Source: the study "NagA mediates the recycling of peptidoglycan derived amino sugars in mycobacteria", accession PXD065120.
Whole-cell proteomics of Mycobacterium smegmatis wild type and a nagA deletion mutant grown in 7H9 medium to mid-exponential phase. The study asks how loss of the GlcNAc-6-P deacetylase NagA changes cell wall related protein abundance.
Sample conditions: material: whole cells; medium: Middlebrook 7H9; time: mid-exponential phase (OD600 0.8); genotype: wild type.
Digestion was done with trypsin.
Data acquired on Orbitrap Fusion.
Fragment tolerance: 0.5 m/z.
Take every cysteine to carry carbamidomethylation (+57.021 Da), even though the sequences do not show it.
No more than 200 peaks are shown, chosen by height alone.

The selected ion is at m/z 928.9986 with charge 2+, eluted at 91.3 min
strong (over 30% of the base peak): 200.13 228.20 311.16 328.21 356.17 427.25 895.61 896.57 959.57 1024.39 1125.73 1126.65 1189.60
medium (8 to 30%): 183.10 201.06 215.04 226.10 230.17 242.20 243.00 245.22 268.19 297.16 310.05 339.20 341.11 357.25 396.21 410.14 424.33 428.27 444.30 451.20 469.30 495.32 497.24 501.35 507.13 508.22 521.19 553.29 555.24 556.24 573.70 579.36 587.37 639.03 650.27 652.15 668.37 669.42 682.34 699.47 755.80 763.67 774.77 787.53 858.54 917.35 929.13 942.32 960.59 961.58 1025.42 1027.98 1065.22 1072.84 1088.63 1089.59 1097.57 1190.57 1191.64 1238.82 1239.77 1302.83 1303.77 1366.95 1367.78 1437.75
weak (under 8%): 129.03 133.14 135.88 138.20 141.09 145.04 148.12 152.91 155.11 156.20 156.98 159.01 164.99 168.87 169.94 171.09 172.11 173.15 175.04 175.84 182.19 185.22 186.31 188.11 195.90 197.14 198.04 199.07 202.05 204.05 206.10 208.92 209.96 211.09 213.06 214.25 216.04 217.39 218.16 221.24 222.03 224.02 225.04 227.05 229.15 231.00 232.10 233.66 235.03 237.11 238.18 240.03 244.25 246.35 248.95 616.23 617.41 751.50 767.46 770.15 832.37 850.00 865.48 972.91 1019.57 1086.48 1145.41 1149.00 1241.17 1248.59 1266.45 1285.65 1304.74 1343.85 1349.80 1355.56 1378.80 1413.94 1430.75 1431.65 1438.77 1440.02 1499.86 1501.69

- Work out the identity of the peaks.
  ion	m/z
y1	175.04
a2	200.13
b2	228.20
y2	232.10
a3	328.21
b3-NH3	339.20
b3	356.17
b3 iso1	357.25
b4-NH3	410.14
b4	427.25
b4 iso1	428.27
b5	555.24
b5 iso1	556.24
y5	579.36
y6	650.27
y12++	652.15
b6	668.37
y9	959.57
y9 iso1	960.59
y10	1088.63
y10 iso1	1089.59
y11	1189.60
y11 iso1	1190.57
y12-NH3	1285.65
y12	1302.83
y13	1430.75

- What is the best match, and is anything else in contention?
  NLQAQITEPVLASLM[Oxidation]GR
Estimated confidence: 0.99